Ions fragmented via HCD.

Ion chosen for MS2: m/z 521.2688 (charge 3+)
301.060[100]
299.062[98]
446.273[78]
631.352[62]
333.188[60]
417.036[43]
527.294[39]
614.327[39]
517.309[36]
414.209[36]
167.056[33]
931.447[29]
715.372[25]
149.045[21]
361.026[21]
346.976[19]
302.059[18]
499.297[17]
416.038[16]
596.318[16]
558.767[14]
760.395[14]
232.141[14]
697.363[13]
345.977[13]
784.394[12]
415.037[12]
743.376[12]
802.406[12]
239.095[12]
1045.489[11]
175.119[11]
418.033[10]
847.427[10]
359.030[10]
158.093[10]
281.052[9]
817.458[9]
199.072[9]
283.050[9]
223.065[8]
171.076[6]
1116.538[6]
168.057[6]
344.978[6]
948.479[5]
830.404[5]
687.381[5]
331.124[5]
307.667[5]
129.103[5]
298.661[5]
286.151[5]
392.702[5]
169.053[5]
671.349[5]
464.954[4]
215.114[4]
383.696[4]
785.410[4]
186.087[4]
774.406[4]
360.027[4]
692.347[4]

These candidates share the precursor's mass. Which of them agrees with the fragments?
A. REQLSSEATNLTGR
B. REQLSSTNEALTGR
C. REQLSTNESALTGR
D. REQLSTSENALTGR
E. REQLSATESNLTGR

REQLSTSENALTGR (D). The matched b and y ions number 13 for A, 16 for B, 16 for C, 20 for D and 12 for E.

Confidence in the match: 99%
Fragment ions: 158.093 -> y1-NH3+ | 175.119 -> y1+ | 186.087 -> internal NA | 215.114 -> y2-NH3+ | 232.141 -> y2+ | 286.151 -> b2+ | 298.661 -> b5-H2O++ | 307.667 -> b5++ | 331.124 -> internal SEN | 333.188 -> y3+ | 392.702 -> b7-H2O++ | 414.209 -> b3+ | 446.273 -> y4+ | 499.297 -> y5-H2O+ | 517.309 -> y5+ | 527.294 -> b4+ | 558.767 -> b10++ | 596.318 -> b5-H2O+ | 614.327 -> b5+ | 631.352 -> y6+ | 687.381 -> a6+ | 697.363 -> b6-H2O+ | 715.372 -> b6+ | 760.395 -> y7+ | 774.406 -> a7+ | 784.394 -> b7-H2O+ | 802.406 -> b7+ | 830.404 -> y8-NH3+ | 847.427 -> y8+ | 931.447 -> b8+ | 948.479 -> y9+ | 1045.489 -> b9+ | 1116.538 -> b10+